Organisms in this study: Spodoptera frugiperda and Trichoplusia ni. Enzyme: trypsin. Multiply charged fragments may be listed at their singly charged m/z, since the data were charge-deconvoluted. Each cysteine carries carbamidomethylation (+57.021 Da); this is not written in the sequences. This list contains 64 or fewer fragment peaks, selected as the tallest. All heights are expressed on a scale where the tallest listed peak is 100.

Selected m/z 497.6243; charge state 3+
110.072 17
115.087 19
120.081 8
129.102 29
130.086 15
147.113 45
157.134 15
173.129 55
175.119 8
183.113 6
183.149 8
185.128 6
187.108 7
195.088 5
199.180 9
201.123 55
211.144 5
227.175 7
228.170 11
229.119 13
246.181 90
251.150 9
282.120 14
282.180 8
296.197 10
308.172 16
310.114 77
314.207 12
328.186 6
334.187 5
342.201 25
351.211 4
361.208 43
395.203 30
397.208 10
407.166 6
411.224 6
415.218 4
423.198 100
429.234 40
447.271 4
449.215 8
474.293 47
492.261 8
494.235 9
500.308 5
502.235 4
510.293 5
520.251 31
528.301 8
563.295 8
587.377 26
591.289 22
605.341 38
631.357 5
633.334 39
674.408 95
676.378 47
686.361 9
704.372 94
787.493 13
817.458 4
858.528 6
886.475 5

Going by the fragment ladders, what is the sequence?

The uncharged mass of the precursor at m/z 497.6243 (3+) is 1489.851 Da.

Here is the y series, read from the C-terminus and starting from water plus a proton (19.018):
y1 147.113: +128.095 = K
y2 246.181: +99.068 = V
y3 361.208: +115.027 = D
y4 474.293: +113.085 = L/I
y5 587.377: +113.084 = L/I
y6 674.408: +87.031 = S
y7 787.493: +113.085 = L/I
y8 858.528: +71.035 = A
From the final y ion to the full peptide (MH+): 632.33 = unidentified residues

Beginning at a proton (1.007), read the b ions from the N-terminus:
b? 310.114: +309.107 = unidentified residues
b? 423.198: +113.084 = L/I
b? 520.251: +97.053 = P
b? 633.334: +113.083 = L/I
b? 704.372: +71.038 = A
b? 817.458: +113.086 = L/I

That gives [309.107]LPLALSLLDVK; these steps do not settle the rest. L = Leu or Ile.

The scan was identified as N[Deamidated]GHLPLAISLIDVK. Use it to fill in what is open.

Gap 309.107 -> N[Deamidated]GH (309.107)
Peptide mass: 1489.850 Da (calculated).

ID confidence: high, 98%
What each peak is: imm(H) (110.072) | y1-H2O (129.102) | y1-NH3 (130.086) | y1 (147.113) | LA-CO internal (157.134) | IS-CO internal (173.129) | IS-H2O internal (183.113) | LP-CO internal (183.149) | LA internal (185.128) | GH internal (195.088) | LI-CO internal (199.180) | IS internal (201.123) | LP internal (211.144) | LI internal (227.175) | y2-H2O (228.170) | ID internal (229.119) | y2 (246.181) | HL internal (251.150) | a3 (282.120) | PLA internal (282.180) | ISL-H2O internal (296.197) | GHL internal (308.172) | b3 (310.114) | ISL internal (314.207) | IDV internal (328.186) | LID internal (342.201) | y3 (361.208) | a4 (395.203) | b4 (423.198) | SLID internal (429.234) | y4 (474.293) | b5-H2O (502.235) | b5 (520.251) | y5 (587.377) | a6 (605.341) | b6 (633.334) | y6 (674.408) | a7 (676.378) | b7-H2O (686.361) | b7 (704.372) | y7 (787.493) | b8 (817.458) | y8 (858.528) | b9-H2O (886.475)